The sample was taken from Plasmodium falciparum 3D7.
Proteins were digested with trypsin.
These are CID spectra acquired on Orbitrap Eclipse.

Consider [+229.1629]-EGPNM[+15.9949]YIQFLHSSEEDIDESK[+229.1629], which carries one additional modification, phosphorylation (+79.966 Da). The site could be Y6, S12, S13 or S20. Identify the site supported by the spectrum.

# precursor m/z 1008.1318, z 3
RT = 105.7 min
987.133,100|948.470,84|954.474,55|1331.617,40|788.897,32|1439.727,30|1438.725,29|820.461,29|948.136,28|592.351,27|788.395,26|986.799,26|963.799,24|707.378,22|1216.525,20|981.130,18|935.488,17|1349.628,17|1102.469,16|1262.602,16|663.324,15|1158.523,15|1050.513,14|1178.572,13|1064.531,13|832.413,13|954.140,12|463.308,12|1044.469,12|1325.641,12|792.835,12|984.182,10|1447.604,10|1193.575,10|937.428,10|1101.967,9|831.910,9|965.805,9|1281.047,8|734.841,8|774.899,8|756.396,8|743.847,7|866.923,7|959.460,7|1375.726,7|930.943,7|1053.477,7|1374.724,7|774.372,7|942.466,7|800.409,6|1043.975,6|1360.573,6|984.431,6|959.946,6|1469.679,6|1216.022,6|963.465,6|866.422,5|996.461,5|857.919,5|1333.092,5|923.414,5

The ion evidence from b12++ at 831.910 and y9 at 1360.573 matches a modified S13 and not a modification on S12. The signal assigned to b11++ at 788.395, b7 at 1050.513 and b10 at 1438.725 is compatible with S13 and not with Y6. Modification at S13 explains y3 at 592.351, y4 at 707.378 and y5 at 820.461; modification at S20 does not. The modification is assigned to S13: [+229.1629]-EGPNM[+15.9949]YIQFLHSS[+79.9663]EEDIDESK[+229.1629].

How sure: 98%
Ions assigned: 788.897 b11++ isotope; 1439.727 b10 isotope; 1438.725 b10; 820.461 y5; 592.351 y3; 788.395 b11++; 986.799 precursor-CH4SO+++; 707.378 y4; 935.488 y6; 1349.628 y10-H3PO4; 1102.469 b16++ isotope; 1262.602 y9-H3PO4; 1050.513 b7; 1178.572 b8; 1064.531 y7; 832.413 b12++ isotope; 463.308 y2; 1325.641 b9; 792.835 y11++; 1447.604 y10; 1193.575 y8; 937.428 b6; 1101.967 b16++; 831.910 b12++; 743.847 y11-H3PO4++; 866.923 b13-H3PO4++ isotope; 1375.726 b10-CH4SO isotope; 930.943 b14-H3PO4++; 1374.724 b10-CH4SO; 774.372 b5; 1360.573 y9; 1216.022 b18++; 866.422 b13-H3PO4++